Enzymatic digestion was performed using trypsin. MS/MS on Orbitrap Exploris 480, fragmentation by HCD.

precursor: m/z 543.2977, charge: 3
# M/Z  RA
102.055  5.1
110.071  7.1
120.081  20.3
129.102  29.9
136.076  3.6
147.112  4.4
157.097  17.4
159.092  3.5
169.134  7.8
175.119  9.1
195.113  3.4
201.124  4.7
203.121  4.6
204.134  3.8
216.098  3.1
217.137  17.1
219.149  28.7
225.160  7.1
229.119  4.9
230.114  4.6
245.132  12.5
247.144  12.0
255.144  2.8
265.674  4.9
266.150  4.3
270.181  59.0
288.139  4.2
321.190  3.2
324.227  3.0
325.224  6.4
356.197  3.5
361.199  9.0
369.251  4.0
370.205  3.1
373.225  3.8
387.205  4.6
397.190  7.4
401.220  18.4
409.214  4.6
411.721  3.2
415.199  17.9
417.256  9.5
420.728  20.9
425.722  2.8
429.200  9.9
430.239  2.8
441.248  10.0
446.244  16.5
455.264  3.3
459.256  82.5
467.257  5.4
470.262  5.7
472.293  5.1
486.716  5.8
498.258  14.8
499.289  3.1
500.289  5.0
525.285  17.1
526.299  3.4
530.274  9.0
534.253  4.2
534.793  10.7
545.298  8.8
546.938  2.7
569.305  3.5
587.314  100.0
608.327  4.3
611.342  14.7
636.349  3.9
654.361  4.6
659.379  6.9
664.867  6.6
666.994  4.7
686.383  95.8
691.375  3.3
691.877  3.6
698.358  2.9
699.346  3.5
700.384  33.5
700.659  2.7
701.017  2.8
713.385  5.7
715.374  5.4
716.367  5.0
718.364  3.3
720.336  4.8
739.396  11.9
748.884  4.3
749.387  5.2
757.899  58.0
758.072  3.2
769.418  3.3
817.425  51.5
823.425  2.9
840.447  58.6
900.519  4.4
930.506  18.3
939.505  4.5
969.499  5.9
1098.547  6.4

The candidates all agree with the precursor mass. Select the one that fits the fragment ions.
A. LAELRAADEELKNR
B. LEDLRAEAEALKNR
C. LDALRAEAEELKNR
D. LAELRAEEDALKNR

Answer: C
b and y ions matched: 9 for A, 6 for B, 16 for C and 5 for D.

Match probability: 99%
Interpreted peaks:
immonium E: 102.055
y1: 175.119
a2: 201.124
b2: 229.119
y4++: 265.674
y5-H2O++: 321.190
b8-H2O++: 411.721
y3: 417.256
b8++: 420.728
y7++: 430.239
y12+++: 467.257
y9++: 530.274
y10++: 608.327
y5: 659.379
y11++: 664.867
y12-H2O++: 691.375
y12-NH3++: 691.877
y12++: 700.384
y13-H2O++: 748.884
y13-NH3++: 749.387
y13++: 757.899
b7: 769.418
b8-NH3: 823.425
b8: 840.447
b9: 969.499
b10: 1098.547
Looks chimeric with: GVLMVGAPGTGK [z=2] - y1 147.112, b2 157.097, y2 204.134, b3 270.181, b4 401.220, y5 459.256, b5 500.289, y7 587.314, y8 686.383, y9 817.425, y10 930.506